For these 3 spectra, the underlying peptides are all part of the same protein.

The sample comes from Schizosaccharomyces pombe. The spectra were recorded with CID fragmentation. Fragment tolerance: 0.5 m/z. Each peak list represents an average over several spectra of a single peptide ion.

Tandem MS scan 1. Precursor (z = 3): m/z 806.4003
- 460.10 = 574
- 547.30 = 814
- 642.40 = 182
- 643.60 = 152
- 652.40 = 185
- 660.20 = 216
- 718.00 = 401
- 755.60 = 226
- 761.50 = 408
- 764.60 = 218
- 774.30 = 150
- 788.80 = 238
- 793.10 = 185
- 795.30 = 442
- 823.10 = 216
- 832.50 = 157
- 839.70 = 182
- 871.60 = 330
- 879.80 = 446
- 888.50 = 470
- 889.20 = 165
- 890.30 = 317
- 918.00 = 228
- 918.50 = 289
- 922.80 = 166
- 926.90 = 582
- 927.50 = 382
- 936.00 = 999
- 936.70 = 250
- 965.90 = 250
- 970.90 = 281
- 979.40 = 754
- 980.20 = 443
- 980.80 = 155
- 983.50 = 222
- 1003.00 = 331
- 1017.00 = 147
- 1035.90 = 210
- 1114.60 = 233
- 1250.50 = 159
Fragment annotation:
- 460.10: y4
- 547.30: y5
- 660.20: y6
- 761.50: y7
- 890.30: y8
- 652.40: y12^2
- 718.00: y13^2
- 774.30: y14^2
- 888.50: y16^2
- 980.80: y18^2
- 642.40: b6
- 983.50: b9
- 1114.60: b10
- 764.60: b14^2
- 879.80: b16^2
- 936.00: b17^2
- 979.40: b18^2
- 823.10: y15-18^2
- 926.90: b17-18^2
- 755.60: b7 or b14-18^2
Ranking:
- DTLQAILDIMNNNAETLSPSEK (confidence 99%)

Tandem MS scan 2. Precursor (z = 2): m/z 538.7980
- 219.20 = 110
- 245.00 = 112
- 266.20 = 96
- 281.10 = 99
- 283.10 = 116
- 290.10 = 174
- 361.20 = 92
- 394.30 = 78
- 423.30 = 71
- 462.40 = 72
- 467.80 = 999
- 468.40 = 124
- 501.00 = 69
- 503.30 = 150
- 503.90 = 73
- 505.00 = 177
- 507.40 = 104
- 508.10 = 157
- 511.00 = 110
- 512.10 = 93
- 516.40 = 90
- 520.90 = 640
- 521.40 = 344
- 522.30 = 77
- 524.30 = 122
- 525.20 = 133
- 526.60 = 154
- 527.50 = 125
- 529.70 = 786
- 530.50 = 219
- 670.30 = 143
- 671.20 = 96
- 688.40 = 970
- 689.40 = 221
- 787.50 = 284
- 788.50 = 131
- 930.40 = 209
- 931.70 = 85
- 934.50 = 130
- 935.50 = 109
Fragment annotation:
- 525.20: y4
- 688.40: y5
- 787.50: y6
- 394.30: y6^2
- 934.50: y7
- 467.80: y7^2
- 503.30: y8^2
- 290.10: b3
- 930.40: b8
- 266.20: y2-18
- 529.70: precursor-18^2
- 689.40: y5 isotope
- 788.50: y6 isotope
Ranking:
- AAFVYQLHK (confidence 99%)

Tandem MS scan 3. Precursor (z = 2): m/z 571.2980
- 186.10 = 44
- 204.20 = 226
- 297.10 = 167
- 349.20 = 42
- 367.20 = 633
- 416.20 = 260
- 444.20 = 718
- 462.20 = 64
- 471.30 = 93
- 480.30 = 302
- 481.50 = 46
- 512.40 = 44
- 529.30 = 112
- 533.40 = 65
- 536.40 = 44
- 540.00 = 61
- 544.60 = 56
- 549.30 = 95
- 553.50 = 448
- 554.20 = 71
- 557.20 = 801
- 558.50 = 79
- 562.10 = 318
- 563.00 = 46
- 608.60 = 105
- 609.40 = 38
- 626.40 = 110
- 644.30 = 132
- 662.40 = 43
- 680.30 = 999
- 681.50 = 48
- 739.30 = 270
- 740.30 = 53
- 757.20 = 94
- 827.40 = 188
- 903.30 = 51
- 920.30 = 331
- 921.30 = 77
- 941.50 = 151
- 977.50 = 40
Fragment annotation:
- 204.20: y2
- 367.20: y3
- 480.30: y4
- 680.30: y6
- 827.40: y7
- 941.50: y8
- 471.30: y8^2
- 462.20: b4
- 186.10: y2-18
- 349.20: y3-18
- 549.30: y5-18
- 297.10: b3-18
- 444.20: b4-18
- 557.20: b5-18
- 644.30: b6-18
- 977.50: b9-18
- 562.10: precursor-18^2
Ranking:
- EANFLSLYGK (confidence 99%)

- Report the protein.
  General negative regulator of transcription subunit 1 (not1, P87112).